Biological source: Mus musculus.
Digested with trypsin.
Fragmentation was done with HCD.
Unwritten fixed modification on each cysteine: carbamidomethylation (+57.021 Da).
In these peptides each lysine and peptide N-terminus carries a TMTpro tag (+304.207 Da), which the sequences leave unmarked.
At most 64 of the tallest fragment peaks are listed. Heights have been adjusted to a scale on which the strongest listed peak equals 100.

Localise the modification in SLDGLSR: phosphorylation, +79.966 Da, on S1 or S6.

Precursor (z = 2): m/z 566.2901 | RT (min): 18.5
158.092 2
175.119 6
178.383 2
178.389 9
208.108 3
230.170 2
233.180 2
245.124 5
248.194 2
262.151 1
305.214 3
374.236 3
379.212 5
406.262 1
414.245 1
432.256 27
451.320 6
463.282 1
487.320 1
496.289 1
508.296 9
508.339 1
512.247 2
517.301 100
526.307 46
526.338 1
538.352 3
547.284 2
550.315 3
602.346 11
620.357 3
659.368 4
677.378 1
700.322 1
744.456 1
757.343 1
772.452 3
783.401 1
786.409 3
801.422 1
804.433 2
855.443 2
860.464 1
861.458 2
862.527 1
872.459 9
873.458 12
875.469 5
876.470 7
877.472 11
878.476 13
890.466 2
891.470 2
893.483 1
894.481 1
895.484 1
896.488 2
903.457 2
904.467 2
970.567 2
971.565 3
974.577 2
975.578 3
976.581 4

Localized to S1: S[Phospho]LDGLSR. Checked against y4 at 432.256, y5 at 547.284 and b4 at 757.343: S1 fits, no fit for S6.

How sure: 0.99
Explained peaks: 517.301 is p-H3PO4++ | 432.256 is y4 | 602.346 is b3-H3PO4 | 175.119 is y1 | 245.124 is y2-NH3 | 659.368 is b4-H3PO4 | 305.214 is intact tag | 772.452 is b5-H3PO4 | 158.092 is y1-NH3 | 547.284 is y5 | 757.343 is b4 | 487.320 is b2-H3PO4 | 414.245 is y4-H2O | 262.151 is y2 | 700.322 is b3